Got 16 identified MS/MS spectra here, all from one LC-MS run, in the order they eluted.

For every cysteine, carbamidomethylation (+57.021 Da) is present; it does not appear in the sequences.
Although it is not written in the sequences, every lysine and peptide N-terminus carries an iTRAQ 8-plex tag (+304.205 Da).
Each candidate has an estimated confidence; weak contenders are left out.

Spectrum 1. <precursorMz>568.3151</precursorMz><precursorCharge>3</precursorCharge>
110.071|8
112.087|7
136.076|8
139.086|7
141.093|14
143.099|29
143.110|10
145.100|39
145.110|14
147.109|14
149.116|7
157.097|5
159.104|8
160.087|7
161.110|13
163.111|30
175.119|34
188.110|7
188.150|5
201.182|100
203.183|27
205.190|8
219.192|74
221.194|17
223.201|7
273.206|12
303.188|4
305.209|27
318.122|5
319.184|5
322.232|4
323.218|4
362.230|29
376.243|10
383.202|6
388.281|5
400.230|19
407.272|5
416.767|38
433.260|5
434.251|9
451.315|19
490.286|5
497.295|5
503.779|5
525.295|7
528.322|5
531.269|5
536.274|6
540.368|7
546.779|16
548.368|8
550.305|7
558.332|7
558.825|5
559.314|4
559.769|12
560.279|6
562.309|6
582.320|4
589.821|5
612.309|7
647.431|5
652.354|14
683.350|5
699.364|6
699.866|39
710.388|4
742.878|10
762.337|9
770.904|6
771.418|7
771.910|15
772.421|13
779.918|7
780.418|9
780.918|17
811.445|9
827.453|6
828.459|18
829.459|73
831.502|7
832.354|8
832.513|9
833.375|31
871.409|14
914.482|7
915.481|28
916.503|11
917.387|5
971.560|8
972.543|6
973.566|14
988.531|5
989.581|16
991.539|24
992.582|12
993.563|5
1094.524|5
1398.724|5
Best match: GYGSSDKPAGR - highly likely, 90%
Assigned peaks: immonium R-NH3 at 112.09, immonium Y at 136.08, y1+ at 175.12, tag ion at 305.21, b1+ at 362.23, y4-NH3+ at 383.20, y4+ at 400.23, y5++ at 416.77, a2+ at 497.30, b2+ at 525.30, precursor-H2O+++ at 562.31, b3+ at 582.32, y9++ at 589.82, b7++ at 652.35, b6+ at 871.41

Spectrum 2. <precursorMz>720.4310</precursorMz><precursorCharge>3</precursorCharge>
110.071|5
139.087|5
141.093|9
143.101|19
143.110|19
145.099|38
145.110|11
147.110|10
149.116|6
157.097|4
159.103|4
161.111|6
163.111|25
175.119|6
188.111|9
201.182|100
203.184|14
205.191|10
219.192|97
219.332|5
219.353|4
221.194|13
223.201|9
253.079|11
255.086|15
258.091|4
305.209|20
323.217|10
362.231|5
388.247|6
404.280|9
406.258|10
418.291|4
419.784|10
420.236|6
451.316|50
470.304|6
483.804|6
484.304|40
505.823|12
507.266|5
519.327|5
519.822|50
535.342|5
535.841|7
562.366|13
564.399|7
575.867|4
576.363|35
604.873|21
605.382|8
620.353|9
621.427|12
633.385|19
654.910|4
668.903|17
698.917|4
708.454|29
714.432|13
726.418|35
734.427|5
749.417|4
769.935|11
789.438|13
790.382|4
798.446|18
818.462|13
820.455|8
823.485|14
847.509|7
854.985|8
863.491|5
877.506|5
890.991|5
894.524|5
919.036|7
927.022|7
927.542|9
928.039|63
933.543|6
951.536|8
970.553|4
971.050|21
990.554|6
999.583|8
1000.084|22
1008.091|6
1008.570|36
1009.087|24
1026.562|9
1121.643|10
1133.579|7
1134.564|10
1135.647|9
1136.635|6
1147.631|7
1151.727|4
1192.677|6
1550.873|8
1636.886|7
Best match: TKEALGGADSGLK - almost certain, 99%
Assigned peaks: tag ion at 305.21, b1+ at 406.26, b2++ at 419.78, y1+ at 451.32, b3++ at 484.30, b4++ at 519.82, y2+ at 564.40, b5++ at 576.36, b6++ at 604.87, y3+ at 621.43, b7++ at 633.39, b8++ at 668.90, y4+ at 708.45, precursor-H2O+++ at 714.43, b9++ at 726.42, b10++ at 769.94, b11-H2O++ at 789.44, b11++ at 798.45, y5+ at 823.49, b12++ at 854.99, y12++ at 877.51, y6+ at 894.52, y7+ at 951.54, y8-H2O+ at 990.55, y8+ at 1008.57, y9+ at 1121.64, b5+ at 1151.73, y10+ at 1192.68

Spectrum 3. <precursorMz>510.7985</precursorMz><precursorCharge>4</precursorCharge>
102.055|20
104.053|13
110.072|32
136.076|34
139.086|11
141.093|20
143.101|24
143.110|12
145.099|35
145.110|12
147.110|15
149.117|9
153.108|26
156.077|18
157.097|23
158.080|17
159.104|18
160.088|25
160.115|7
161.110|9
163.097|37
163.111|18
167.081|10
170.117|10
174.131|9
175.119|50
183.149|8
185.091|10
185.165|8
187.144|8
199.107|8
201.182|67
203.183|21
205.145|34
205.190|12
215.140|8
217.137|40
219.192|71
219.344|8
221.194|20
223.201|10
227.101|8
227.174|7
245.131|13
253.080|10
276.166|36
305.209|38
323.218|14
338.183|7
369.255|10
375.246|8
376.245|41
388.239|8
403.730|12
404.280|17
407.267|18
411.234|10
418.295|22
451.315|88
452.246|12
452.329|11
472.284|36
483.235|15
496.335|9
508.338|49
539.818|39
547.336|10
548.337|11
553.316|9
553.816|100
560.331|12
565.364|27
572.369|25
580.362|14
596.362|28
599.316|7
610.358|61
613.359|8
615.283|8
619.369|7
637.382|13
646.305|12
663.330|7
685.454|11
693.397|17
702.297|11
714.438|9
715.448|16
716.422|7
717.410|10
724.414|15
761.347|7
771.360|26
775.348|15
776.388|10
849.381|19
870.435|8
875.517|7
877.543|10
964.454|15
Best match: LSNRPAYLPSEGK - almost certain, 99%
Assigned peaks: immonium E at 102.06, immonium Y at 136.08, tag ion at 305.21, b4++ at 388.24, y5++ at 411.23, b1+ at 418.30, y1+ at 451.32, b6++ at 472.28, y2+ at 508.34, b7++ at 553.82, b8++ at 610.36, b3+ at 619.37, y3+ at 637.38, b10-H2O++ at 693.40, y4+ at 724.41

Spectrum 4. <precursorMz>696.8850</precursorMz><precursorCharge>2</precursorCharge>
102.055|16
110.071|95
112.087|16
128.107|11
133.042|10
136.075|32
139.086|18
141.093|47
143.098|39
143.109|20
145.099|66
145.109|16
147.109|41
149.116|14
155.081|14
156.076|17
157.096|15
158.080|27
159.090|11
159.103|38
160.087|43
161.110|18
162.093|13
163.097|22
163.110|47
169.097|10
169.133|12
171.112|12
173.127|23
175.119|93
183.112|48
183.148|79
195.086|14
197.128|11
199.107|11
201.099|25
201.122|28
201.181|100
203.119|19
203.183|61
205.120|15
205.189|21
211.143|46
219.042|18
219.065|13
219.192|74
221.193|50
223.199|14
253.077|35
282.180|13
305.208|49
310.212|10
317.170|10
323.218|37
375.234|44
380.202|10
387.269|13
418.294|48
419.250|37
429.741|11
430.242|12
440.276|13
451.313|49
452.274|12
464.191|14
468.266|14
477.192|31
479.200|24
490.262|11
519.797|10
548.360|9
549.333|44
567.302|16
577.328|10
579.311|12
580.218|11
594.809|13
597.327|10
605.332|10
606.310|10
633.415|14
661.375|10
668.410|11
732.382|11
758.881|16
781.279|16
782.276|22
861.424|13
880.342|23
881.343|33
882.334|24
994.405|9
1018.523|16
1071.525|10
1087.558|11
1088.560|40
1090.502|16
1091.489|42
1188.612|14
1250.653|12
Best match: NIEIEDVTR - highly likely, 90%
Assigned peaks: immonium E at 102.06, immonium R-NH3 at 112.09, y1+ at 175.12, tag ion at 305.21, y3+ at 375.23, b1+ at 419.25, y4+ at 490.26, b3+ at 661.38, y6+ at 732.38, y7+ at 861.42, b6+ at 1018.52

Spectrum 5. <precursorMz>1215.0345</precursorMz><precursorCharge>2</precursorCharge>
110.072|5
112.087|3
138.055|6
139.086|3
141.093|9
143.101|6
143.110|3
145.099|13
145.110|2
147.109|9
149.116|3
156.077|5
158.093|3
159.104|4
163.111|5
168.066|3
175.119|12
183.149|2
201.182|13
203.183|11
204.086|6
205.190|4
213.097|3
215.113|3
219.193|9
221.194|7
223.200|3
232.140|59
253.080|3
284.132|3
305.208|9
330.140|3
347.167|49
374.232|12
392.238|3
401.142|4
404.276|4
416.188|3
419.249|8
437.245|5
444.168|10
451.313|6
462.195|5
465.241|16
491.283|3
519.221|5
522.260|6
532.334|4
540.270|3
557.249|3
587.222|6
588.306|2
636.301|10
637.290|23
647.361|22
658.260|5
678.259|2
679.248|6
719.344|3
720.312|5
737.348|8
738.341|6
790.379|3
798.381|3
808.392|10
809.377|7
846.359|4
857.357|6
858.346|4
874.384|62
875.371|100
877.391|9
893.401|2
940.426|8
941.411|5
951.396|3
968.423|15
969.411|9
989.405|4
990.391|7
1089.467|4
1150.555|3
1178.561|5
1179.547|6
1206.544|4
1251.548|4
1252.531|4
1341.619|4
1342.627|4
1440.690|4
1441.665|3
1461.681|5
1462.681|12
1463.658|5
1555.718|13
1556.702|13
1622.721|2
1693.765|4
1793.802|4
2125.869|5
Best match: CGNTACPLYVDPVCGNDGR - highly likely, 90%
Assigned peaks: immonium R-NH3 at 112.09, y1-NH3+ at 158.09, y1+ at 175.12, y2-NH3+ at 215.11, y2+ at 232.14, y3-NH3+ at 330.14, y3+ at 347.17, a1+ at 437.25, b1+ at 465.24, b2+ at 522.26, int PLYVD at 588.31, b3+ at 636.30, y6+ at 678.26, b4-H2O+ at 719.34, b4+ at 737.35, b5-H2O+ at 790.38, b5+ at 808.39, y8-NH3+ at 857.36, y8+ at 874.38, a6+ at 940.43, b6-NH3+ at 951.40, b6+ at 968.42, y9+ at 989.41, b8+ at 1178.56, precursor-NH3++ at 1206.54, y11+ at 1251.55, b9+ at 1341.62, b9+ isotope at 1342.63, b10+ at 1440.69, y13+ at 1461.68, b11+ at 1555.72, y16+ at 1793.80

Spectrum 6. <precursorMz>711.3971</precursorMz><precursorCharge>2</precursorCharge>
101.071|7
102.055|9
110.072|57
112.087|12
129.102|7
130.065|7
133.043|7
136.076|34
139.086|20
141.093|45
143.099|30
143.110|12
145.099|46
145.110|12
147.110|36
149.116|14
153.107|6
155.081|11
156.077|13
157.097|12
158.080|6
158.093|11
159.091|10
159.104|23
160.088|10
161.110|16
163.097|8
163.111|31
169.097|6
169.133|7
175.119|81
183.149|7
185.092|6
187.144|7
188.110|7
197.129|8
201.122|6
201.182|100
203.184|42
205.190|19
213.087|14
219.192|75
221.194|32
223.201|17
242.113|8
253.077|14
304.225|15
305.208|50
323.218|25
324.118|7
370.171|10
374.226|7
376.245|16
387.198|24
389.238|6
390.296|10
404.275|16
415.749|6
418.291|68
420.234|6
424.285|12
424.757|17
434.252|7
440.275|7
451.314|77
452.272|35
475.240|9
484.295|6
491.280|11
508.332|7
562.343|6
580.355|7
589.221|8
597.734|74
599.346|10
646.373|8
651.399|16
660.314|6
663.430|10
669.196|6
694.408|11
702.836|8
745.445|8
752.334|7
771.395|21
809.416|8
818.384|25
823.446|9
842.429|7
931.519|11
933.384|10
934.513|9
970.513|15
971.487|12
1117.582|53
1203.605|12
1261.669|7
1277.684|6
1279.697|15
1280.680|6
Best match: FFGDAEK - highly likely, 90%
Assigned peaks: immonium E at 102.06, a1+ at 424.29, y1+ at 451.31, b1+ at 452.27, y2-H2O+ at 562.34, y2+ at 580.36, b2+ at 599.35, y3+ at 651.40, b4+ at 771.40, y5+ at 823.45, b5+ at 842.43, y6+ at 970.51, b6+ at 971.49

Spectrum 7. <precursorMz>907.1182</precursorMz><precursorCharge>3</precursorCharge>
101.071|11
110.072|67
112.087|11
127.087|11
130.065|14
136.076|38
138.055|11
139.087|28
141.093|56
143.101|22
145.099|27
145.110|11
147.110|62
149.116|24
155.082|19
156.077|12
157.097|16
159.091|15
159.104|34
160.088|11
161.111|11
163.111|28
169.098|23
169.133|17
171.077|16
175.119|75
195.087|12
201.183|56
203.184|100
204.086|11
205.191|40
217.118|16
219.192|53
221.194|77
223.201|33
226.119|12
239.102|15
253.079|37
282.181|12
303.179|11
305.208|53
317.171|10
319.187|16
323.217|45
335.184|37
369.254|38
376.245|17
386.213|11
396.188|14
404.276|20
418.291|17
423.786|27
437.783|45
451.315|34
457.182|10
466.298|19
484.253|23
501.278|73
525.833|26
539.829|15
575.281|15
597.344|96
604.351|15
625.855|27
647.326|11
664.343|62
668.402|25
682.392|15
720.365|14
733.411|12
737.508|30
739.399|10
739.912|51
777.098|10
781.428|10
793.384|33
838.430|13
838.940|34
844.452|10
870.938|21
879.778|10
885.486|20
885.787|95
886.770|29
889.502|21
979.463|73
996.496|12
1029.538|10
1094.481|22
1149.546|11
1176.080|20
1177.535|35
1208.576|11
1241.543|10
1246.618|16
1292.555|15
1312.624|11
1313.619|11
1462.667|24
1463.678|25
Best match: KHGFDGLDM(ox)DWEYPTQR - almost certain, 99%
Assigned peaks: immonium Q at 101.07, immonium H at 110.07, immonium R-NH3 at 112.09, immonium Y at 136.08, immonium W at 159.09, y1+ at 175.12, y2+ at 303.18, b1++ at 369.25, y3-H2O+ at 386.21, b2++ at 437.78, int HGFD at 457.18, b3++ at 466.30, y4-NH3+ at 484.25, y4+ at 501.28, b4++ at 539.83, b5++ at 597.34, b6++ at 625.86, y5-NH3+ at 647.33, y5+ at 664.34, b7++ at 682.39, b1+ at 737.51, b8++ at 739.91, y6+ at 793.38, b10++ at 870.94, precursor-CH4SO+++ at 885.79, y7+ at 979.46, y8+ at 1094.48, b14-H2O++ at 1149.55, y9+ at 1241.54, y10-CH4SO+ at 1292.56

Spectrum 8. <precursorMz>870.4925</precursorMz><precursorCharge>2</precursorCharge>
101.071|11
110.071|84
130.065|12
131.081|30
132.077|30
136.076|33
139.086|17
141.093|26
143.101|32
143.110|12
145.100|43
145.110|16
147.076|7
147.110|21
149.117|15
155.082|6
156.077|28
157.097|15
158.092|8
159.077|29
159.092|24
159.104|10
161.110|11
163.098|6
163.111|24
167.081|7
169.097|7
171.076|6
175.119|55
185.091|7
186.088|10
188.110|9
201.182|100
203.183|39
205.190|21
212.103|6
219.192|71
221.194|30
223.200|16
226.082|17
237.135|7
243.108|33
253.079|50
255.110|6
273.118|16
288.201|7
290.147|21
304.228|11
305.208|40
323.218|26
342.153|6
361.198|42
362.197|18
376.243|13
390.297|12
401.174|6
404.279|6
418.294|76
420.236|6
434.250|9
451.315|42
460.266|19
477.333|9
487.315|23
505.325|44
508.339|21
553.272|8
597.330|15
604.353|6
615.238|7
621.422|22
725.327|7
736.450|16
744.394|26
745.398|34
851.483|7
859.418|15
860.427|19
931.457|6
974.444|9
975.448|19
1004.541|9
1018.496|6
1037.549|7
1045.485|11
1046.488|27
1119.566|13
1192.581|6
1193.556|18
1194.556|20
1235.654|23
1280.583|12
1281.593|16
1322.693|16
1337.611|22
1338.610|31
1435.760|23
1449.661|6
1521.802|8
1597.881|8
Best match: LSPTWDDLGK - almost certain, 99%
Assigned peaks: immonium W at 159.09, a1+ at 390.30, b1+ at 418.29, y1+ at 451.32, a2+ at 477.33, b2-H2O+ at 487.32, b2+ at 505.33, y2+ at 508.34, y3+ at 621.42, y4+ at 736.45, y5+ at 851.48, b6+ at 1004.54, y6+ at 1037.55, b7+ at 1119.57, y8+ at 1235.65, y9+ at 1322.69

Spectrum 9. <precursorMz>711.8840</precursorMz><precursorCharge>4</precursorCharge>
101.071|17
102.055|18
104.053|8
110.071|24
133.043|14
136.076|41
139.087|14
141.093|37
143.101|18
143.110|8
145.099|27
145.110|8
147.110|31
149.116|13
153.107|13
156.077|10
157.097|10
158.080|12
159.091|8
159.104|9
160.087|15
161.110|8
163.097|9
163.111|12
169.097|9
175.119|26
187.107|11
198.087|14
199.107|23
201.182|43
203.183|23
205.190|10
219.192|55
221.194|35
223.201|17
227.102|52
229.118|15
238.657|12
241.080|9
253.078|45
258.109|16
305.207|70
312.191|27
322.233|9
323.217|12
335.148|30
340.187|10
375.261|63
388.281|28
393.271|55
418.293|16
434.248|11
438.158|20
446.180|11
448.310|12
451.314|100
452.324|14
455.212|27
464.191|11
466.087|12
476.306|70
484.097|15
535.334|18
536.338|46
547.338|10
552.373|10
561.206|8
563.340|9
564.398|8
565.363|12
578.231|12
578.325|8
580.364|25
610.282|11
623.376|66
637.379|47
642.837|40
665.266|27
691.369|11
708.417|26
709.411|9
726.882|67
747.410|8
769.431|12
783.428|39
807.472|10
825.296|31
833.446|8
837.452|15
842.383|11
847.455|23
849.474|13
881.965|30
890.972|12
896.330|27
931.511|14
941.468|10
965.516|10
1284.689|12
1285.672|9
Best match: LEAELASHEPAIQSVQEAGEK - almost certain, 99%
Assigned peaks: immonium Q at 101.07, immonium E at 102.06, immonium H at 110.07, int EAG at 258.11, b1+ at 418.29, y1+ at 451.31, b2+ at 547.34, y2-NH3+ at 563.34, b8++ at 578.33, y2+ at 580.36, y3+ at 637.38, b9++ at 642.84, b10++ at 691.37, y4+ at 708.42, b11++ at 726.88, b4+ at 747.41, b12++ at 783.43, y5+ at 837.45, b13++ at 847.46, b14-H2O++ at 881.97, b14++ at 890.97, b15-H2O++ at 931.51, y6+ at 965.52, b9+ at 1284.69

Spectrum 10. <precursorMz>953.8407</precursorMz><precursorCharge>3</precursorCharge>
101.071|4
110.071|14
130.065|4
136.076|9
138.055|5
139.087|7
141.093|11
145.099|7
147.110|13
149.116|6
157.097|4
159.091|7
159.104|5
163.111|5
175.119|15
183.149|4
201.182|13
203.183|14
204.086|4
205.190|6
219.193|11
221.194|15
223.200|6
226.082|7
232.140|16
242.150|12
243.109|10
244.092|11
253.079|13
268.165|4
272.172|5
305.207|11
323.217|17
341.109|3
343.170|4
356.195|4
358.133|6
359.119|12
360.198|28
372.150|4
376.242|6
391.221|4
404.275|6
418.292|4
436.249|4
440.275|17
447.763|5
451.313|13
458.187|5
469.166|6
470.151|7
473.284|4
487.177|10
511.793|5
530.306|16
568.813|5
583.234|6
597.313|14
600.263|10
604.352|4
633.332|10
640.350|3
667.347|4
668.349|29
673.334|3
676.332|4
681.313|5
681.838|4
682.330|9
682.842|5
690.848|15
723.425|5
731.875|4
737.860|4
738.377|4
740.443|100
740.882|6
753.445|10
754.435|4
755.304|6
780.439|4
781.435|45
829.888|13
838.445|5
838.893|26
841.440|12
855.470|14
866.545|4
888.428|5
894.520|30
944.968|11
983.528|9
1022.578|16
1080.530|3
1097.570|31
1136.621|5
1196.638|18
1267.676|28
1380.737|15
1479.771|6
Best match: YEAILQNEDVIAVNQDPLGIQGR - almost certain, 99%
Assigned peaks: immonium Q at 101.07, immonium Y at 136.08, y1+ at 175.12, int NE-H2O at 226.08, y2+ at 232.14, int LQ at 242.15, int QN at 243.11, int NE at 244.09, int PLG at 268.17, int NED-H2O at 341.11, y3-NH3+ at 343.17, int LQN at 356.20, int NQD at 358.13, int NED at 359.12, y3+ at 360.20, int QNE at 372.15, a1+ at 440.28, int NEDV at 458.19, y4+ at 473.28, int QNED at 487.18, y5+ at 530.31, b2+ at 597.31, a3+ at 640.35, b3+ at 668.35, y7-NH3+ at 723.43, y7+ at 740.44, a4+ at 753.45, b4+ at 781.44, y8-NH3+ at 838.45, y8+ at 855.47, b5+ at 894.52, y9+ at 983.53, b6+ at 1022.58, y10-NH3+ at 1080.53, y10+ at 1097.57, b7+ at 1136.62, y11+ at 1196.64, y12+ at 1267.68, y13+ at 1380.74, b10+ at 1479.77

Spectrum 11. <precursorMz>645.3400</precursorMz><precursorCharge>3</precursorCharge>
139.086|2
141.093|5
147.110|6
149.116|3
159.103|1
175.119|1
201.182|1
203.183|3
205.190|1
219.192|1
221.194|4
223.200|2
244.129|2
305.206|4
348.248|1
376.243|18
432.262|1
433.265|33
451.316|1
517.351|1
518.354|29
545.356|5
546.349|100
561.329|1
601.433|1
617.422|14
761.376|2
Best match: QQLEQELGVDLSDR - highly likely, 90%
Assigned peaks: y1+ at 175.12, b1+ at 433.27, b2+ at 561.33, y7+ at 761.38

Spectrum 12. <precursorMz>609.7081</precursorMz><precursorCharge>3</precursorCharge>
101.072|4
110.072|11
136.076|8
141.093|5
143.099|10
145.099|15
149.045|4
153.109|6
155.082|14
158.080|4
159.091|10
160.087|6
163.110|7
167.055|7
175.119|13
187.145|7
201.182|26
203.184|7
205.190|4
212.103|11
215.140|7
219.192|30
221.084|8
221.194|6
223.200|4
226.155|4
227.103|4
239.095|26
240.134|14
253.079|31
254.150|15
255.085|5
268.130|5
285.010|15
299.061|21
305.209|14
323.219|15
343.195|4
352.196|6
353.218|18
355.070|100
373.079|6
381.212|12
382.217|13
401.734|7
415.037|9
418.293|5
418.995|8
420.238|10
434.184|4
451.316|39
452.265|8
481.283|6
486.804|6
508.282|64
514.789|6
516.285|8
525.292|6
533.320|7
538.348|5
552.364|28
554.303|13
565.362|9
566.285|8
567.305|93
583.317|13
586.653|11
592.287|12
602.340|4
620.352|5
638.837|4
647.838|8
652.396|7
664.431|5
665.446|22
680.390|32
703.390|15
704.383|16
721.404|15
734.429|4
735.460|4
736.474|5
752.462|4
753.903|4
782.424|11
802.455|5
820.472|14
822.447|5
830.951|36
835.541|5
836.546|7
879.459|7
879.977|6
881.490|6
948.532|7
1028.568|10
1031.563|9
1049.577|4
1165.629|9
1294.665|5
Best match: DLSTVQTLLTK - highly likely, 90%
Assigned peaks: immonium Q at 101.07, b1+ at 420.24, y1+ at 451.32, b2+ at 533.32, y2+ at 552.36, b3-H2O+ at 602.34, b3+ at 620.35, y3+ at 665.45, b4-H2O+ at 703.39, b4+ at 721.40, b5-H2O+ at 802.46, b5+ at 820.47, b6+ at 948.53, b7-H2O+ at 1031.56, b7+ at 1049.58

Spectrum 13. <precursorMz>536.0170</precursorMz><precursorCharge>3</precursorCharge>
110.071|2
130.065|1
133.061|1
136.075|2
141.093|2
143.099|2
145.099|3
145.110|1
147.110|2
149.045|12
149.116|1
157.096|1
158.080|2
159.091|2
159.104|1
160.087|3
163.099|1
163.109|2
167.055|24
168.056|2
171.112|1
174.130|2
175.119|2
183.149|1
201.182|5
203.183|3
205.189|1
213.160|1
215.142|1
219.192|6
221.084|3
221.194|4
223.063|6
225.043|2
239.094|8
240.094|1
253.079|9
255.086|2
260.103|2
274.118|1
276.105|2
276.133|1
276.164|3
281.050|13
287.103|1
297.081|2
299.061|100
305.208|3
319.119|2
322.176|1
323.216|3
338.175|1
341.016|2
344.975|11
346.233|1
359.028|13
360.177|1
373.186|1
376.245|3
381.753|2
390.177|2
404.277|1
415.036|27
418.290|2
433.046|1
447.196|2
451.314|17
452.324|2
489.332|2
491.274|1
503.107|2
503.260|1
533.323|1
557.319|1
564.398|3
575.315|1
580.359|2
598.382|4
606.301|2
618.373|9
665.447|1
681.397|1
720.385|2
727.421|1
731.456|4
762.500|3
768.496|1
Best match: AIEILPTLK - highly likely, 90%
Assigned peaks: tag ion at 305.21, b1+ at 376.25, y4++ at 381.75, y1+ at 451.31, b2+ at 489.33, y2+ at 564.40, b3+ at 618.37, y3+ at 665.45, b4+ at 731.46, y4+ at 762.50

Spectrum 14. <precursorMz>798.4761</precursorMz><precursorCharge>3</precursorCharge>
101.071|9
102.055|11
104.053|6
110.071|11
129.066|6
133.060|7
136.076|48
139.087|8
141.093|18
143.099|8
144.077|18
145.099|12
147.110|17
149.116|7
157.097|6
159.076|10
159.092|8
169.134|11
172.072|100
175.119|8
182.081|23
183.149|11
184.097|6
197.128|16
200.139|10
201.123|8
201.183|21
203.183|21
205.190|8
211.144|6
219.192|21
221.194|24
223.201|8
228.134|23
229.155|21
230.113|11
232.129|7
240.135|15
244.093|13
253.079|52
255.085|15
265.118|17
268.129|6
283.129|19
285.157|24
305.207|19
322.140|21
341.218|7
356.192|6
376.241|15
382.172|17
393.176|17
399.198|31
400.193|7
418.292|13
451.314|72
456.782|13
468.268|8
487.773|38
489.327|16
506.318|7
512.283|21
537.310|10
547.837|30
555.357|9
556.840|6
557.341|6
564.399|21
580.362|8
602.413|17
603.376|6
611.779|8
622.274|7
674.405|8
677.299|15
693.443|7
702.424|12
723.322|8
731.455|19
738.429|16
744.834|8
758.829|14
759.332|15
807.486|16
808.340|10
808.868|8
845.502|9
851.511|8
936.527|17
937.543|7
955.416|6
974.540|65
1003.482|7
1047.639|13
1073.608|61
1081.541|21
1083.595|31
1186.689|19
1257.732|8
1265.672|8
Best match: IHFPLVTYAPVISAEK - almost certain, 99%
Assigned peaks: immonium E at 102.06, immonium H at 110.07, immonium Y at 136.08, b1+ at 418.29, y1+ at 451.31, b5++ at 456.78, b6++ at 506.32, b7-H2O++ at 547.84, b2+ at 555.36, b7++ at 556.84, b7++ isotope at 557.34, y2+ at 580.36, b3+ at 702.42, y4+ at 738.43, y5+ at 851.51, y7+ at 1047.64, b8-H2O+ at 1257.73

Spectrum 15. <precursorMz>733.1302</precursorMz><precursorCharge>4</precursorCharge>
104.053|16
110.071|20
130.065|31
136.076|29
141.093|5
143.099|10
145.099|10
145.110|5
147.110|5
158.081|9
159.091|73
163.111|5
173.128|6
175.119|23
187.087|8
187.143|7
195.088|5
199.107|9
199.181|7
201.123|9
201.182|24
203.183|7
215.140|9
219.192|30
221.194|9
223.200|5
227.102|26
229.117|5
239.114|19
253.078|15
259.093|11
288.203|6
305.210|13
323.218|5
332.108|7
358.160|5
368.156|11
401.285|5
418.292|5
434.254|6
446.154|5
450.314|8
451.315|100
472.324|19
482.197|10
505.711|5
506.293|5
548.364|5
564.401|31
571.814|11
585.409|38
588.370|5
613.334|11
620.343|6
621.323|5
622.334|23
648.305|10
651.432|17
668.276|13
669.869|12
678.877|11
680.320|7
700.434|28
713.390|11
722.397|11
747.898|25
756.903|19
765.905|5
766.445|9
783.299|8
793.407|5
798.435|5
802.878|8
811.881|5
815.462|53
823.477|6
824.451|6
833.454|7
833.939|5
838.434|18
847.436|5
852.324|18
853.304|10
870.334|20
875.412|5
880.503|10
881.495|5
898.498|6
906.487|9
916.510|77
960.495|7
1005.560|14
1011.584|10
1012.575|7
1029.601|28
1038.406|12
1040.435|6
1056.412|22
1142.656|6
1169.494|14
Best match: EMDLLVHTLSSYPEMNNSIK - highly likely, 90%
Assigned peaks: immonium M at 104.05, immonium H at 110.07, immonium Y at 136.08, tag ion at 305.21, b1+ at 434.25, y1+ at 451.32, y2+ at 564.40, b7++ at 571.81, b8-H2O++ at 613.33, b8++ at 622.33, y3+ at 651.43, b9-H2O++ at 669.87, b9++ at 678.88, b3+ at 680.32, b10-H2O++ at 713.39, b10++ at 722.40, b11-H2O++ at 756.90, b11++ at 765.91, b4+ at 793.41, b12-H2O++ at 838.43, b12++ at 847.44, b5+ at 906.49, b14++ at 960.50, b6+ at 1005.56

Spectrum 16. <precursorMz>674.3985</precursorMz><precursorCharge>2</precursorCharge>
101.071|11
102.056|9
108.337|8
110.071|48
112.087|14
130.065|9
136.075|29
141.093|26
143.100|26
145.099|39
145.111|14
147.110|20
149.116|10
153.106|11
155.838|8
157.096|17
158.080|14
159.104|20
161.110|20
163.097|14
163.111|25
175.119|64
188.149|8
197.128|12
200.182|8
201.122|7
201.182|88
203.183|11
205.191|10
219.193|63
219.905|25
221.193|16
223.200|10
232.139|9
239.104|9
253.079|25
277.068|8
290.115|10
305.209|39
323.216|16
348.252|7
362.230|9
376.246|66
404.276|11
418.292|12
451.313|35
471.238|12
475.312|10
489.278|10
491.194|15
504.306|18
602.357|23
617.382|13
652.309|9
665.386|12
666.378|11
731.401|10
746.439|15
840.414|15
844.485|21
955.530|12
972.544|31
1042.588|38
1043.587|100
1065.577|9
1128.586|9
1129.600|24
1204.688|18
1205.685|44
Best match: AQLELSQVR - almost certain, 99%
Assigned peaks: immonium Q at 101.07, immonium E at 102.06, immonium R-NH3 at 112.09, y1+ at 175.12, tag ion at 305.21, a1+ at 348.25, b1+ at 376.25, y4+ at 489.28, b2+ at 504.31, y5+ at 602.36, b3+ at 617.38, precursor-H2O++ at 665.39, y6+ at 731.40, b4+ at 746.44, y7+ at 844.49, y8-NH3+ at 955.53, y8+ at 972.54

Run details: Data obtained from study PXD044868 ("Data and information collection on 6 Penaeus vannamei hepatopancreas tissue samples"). organism=Penaeus vannamei. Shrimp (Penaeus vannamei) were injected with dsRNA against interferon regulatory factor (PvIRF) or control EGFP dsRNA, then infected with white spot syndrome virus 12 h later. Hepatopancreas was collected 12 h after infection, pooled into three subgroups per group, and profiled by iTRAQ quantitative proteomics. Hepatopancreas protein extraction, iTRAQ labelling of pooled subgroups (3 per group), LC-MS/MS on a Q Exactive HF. Conditions of this sample: material: hepatopancreas; treatment: white spot syndrome virus infection; time: 12 h post infection. The protease used was trypsin. Analysis was carried out on Q Exactive HF.